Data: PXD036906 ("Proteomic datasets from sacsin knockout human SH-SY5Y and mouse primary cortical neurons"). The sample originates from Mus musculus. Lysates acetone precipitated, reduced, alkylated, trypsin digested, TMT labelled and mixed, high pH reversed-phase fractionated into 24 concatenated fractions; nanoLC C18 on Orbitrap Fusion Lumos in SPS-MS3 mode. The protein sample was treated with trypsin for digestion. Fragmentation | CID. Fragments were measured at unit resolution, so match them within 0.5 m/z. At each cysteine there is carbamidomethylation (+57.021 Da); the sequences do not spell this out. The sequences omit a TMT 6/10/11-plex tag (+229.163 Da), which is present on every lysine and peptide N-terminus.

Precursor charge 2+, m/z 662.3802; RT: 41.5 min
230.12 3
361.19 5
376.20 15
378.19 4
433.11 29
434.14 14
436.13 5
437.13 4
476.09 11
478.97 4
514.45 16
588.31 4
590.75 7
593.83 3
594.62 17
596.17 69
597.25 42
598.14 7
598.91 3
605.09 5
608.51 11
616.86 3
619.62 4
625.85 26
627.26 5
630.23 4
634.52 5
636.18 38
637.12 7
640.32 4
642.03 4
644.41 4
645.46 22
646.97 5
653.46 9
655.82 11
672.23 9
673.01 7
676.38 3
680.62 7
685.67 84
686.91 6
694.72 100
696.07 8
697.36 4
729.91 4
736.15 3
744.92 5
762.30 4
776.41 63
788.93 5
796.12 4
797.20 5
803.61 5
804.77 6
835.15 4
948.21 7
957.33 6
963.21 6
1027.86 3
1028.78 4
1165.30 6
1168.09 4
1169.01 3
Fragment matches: 376.20 (y_1 +K), 588.31 (y_3 +VL), 803.61 (y_5 +SQ), 361.19 (b_1 +M), 608.51 (b_3 +CS), 736.15 (b_4 +Q), 653.46 (p-H2O++)
Match: MCSQVLK
Match probability: 0.90
Next best: nothing close
PTMs: only the fixed ones
Chemical formula: C51[13C]8H104N12[15N]2O15S2
Error: +0.2 ppm
Explained intensity: 6%
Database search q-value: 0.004
Order taken from the database: V5-L6